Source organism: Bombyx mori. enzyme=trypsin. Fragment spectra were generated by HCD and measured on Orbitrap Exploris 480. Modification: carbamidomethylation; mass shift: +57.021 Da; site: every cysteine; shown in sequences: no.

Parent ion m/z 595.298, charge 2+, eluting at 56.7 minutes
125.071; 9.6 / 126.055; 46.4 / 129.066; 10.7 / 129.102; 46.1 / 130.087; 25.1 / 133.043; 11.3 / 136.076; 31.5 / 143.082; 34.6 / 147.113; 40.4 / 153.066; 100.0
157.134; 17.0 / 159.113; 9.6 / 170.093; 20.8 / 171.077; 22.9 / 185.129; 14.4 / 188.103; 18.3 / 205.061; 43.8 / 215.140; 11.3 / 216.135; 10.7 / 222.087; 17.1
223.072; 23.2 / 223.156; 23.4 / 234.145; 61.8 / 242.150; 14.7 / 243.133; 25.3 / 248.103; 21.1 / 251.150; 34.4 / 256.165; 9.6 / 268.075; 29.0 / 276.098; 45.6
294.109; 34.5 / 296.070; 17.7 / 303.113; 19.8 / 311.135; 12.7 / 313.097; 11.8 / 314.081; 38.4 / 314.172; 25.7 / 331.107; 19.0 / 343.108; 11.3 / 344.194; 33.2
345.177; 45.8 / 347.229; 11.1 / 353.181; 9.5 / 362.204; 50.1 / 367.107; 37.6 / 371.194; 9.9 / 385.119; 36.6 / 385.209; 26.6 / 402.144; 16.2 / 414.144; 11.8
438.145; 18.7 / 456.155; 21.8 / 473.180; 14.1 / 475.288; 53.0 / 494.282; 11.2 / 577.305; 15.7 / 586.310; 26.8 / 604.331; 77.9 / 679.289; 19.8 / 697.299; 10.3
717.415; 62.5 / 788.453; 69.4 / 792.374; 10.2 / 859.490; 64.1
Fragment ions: 147.113 y1 +K; 234.145 y2 +S; 362.204 y3 +Q; 475.288 y4 +I; 604.331 y5 +E; 717.415 y6 +I; 788.453 y7 +A; 859.490 y8 +A; 171.077 b1 +(ac)-Q; 331.107 b2 +C; 402.144 b3 +A; 473.180 b4 +A; 129.102 y1-18; 130.087 y1-17; 216.135 y2-18; 344.194 y3-18; 345.177 y3-17; 313.097 b2-18; 314.081 b2-17; 385.119 b3-17; 456.155 b4-17; 697.299 b6-18; 143.082 a1; 303.113 a2; 157.134 int AI-28; 185.129 int AI; 215.140 int IE-28; 242.150 int IQ; 243.133 int IE; 256.165 int AAI; 314.172 int AIE; 353.181 int EIQ-18; 371.194 int EIQ; 385.209 int AAIE; 133.043 imm(C(cam))
Sequences that fit:
1) (ac)-QCAAIEIQSK | medium
Precursor neutral mass: 1188.581 Da